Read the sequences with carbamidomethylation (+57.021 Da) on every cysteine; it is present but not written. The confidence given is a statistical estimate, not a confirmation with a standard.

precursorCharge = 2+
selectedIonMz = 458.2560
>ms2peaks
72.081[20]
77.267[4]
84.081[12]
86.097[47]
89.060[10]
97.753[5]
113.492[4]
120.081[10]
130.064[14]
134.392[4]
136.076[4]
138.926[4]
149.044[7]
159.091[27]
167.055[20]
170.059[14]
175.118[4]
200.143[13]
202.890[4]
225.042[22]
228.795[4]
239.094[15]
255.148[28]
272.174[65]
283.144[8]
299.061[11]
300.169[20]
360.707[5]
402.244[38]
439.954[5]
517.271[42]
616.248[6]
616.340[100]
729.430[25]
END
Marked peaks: y1 +R (175.118), y5 (616.340), y6 +I (729.430), b2 +WI (300.169), a2 (272.174), immonium V (72.081), immonium L/I (86.097), immonium W (159.091)
Sequences that fit:
#1 WIDNLVR (80%)
Precursor neutral mass: 914.497 Da

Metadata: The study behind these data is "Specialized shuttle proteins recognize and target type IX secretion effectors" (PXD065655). Derived from Flavobacterium johnsoniae. Recorded for this sample: strain: CJ1827 (streptomycin-resistant derivative of ATCC 17061); material: cell lysate; medium: Casitone Yeast Extract (CYE); extract: anti-GFP co-immunoprecipitation after DSSO cross-linking. Enzymatic digestion was performed using trypsin. Source instrument: Q Exactive Plus. Multiply charged fragments may be listed at their singly charged m/z, since the data were charge-deconvoluted.